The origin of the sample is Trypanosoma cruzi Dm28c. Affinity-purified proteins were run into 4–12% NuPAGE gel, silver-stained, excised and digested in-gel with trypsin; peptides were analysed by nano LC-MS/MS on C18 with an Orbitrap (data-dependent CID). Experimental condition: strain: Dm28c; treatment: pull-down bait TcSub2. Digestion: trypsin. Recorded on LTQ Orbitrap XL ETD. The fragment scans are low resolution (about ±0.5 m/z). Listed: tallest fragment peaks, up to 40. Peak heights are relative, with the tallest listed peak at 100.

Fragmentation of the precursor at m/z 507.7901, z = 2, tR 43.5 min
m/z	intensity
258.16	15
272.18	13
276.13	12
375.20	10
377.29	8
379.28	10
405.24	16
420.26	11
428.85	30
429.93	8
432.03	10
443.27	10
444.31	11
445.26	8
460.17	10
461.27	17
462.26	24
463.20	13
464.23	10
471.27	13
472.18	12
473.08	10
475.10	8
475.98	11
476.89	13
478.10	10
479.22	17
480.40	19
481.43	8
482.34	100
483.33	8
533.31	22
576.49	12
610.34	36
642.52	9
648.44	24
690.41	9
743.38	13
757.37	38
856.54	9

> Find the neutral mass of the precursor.
M = (m/z − 1.00728) × 2 = 1013.566 Da.

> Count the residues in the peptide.
9 amino acid residues.

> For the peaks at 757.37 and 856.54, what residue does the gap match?
The residue mass of valine (V) is 99.07, which matches the gap of 99.17.

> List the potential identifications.
1. SAVFQPIPR (confidence 99%)

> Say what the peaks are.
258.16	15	b3
272.18	13	y2
276.13	12	?
375.20	10	?
377.29	8	a4
379.28	10	y6^2
405.24	16	b4
420.26	11	?
428.85	30	y7^2
429.93	8	?
432.03	10	?
443.27	10	?
444.31	11	?
445.26	8	?
460.17	10	?
461.27	17	?
462.26	24	?
463.20	13	?
464.23	10	?
471.27	13	?
472.18	12	?
473.08	10	?
475.10	8	?
475.98	11	?
476.89	13	?
478.10	10	?
479.22	17	?
480.40	19	?
481.43	8	?
482.34	100	y4
483.33	8	y4+i
533.31	22	b5
576.49	12	?
610.34	36	y5
642.52	9	?
648.44	24	?
690.41	9	?
743.38	13	b7
757.37	38	y6
856.54	9	y7

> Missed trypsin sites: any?
Zero.